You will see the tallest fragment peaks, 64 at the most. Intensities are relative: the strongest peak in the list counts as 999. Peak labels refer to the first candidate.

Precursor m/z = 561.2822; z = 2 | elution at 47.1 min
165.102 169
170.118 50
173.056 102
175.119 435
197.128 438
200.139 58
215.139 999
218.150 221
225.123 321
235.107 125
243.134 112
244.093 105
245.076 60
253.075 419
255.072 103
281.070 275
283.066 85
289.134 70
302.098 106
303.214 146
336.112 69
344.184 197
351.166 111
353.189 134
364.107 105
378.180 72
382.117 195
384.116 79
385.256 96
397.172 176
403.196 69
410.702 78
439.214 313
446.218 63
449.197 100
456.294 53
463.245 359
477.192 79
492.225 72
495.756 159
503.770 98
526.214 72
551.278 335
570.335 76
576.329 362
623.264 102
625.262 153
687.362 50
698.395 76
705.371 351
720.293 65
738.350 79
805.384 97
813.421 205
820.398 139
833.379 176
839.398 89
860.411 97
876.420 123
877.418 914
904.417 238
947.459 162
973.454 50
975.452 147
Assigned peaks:
  200.139 y2-H2O+
  218.150 y2+
  235.107 a2+
  503.770 y9++
  720.293 b6+
  805.384 a7+
  833.379 b7+
  876.420 a8+
  904.417 b8+
  947.459 a9+
  975.452 b9+
Top candidate: DFERDGLAAK - strong
Modified residues: none; Molecular formula: C48H76N14O17; Precursor error: -1.3 ppm; Share of listed intensity explained: 13%; Bonds covered: 5 of 9; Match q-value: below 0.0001; Protein match: Peptidase T (pepT, Q5LLU1); Protein positions: 287-296; Protein's organism: Ruegeria pomeroyi
Probable second peptide in the scan: ELGDELC[Carbamidomethyl]KR, charge 2, m/z 560.28; its peaks: y1+ 175.119, b2+ 243.134, y2+ 303.214, y3+ 463.245, y4+ 576.329, y5+ 705.371, y6+ 820.398, y7+ 877.418

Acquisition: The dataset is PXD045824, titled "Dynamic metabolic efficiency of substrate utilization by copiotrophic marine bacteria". Organisms in this study: Alteromonas macleodii and Ruegeria pomeroyi DSS-3. The sample: strain: DSS-3; material: cells; medium: glucose + acetate. Peptides were generated by digestion with trypsin. The peptides were measured on Orbitrap Fusion.